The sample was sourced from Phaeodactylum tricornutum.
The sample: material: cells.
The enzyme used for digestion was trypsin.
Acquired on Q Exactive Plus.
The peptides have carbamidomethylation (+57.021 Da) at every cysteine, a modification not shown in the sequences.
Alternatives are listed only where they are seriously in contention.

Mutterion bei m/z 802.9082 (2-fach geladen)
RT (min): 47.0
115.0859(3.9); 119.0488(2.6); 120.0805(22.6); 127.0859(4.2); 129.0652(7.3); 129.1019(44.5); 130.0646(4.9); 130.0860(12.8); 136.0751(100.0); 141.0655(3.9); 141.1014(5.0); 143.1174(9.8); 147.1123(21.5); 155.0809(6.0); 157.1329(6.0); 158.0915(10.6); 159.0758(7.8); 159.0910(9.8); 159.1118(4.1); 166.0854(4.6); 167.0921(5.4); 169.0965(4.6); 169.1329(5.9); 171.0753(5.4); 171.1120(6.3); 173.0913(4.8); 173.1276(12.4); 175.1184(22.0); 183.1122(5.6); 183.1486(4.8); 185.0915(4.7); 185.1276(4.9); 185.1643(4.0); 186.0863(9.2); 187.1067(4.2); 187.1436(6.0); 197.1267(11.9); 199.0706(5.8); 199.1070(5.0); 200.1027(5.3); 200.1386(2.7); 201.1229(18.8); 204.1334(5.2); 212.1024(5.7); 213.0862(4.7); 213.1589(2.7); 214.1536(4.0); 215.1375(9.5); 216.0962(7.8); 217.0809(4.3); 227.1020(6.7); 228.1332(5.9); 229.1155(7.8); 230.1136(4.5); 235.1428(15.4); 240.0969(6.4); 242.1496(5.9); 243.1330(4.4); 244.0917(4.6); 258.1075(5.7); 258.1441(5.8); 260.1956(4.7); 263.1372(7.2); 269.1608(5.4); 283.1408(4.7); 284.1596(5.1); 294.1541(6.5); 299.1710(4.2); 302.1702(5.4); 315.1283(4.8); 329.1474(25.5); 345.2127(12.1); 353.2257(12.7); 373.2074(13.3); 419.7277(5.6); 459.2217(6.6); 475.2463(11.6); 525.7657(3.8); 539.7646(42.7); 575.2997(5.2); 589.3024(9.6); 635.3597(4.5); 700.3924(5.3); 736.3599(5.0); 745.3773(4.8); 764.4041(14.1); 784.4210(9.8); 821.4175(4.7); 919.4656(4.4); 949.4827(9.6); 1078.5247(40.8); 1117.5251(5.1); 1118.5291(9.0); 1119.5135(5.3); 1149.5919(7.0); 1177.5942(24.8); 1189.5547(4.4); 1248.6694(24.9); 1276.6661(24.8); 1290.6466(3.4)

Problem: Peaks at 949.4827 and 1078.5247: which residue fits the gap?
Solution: The spacing comes out at 129.0420. That corresponds to glutamate (E), residue mass 129.0426.

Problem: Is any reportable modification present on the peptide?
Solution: No modifications to list.

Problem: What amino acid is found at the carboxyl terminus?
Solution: The residue is phenylalanine (F).

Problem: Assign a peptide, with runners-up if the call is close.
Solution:
1. RPVPNAEGQEVVYF (prob. 0.99)

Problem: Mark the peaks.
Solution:
| m/z | ion |
|---|---|
| 136.0751 | immonium Y |
| 539.7646 | b10++ |
| 1078.5247 | b10 |
| 329.1474 | y2 |
| 1248.6694 | a12 |
| 1276.6661 | b12 |
| 1177.5942 | b11 |
| 120.0805 | immonium F |
| 764.4041 | b7 |
| 353.2257 | b3 |
| 475.2463 | b9++ |
| 589.3024 | b11++ |
| 949.4827 | b9 |
| 1149.5919 | a11 |
| 240.0969 | int(AEG-H2O) |
| 258.1075 | int(AEG) |
| 315.1283 | int(NAE) |
| 283.1408 | int(PNA) |
| 821.4175 | b8 |
| 166.0854 | y1 |
| 635.3597 | b6 |

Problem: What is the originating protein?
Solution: Beta-adaptin appendage C-terminal subdomain domain-containing protein (PtAP1/2beta, B7S4C6), residues 829 to 842.

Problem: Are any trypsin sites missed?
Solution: No, none.

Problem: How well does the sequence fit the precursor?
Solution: The calculated m/z equals 802.9070; accordingly, the error equals +1.5 ppm.

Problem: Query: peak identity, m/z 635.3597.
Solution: The peak at m/z 635.3597 is the ion b6, which here means the first 6 residues (RPVPNA), charge 1+.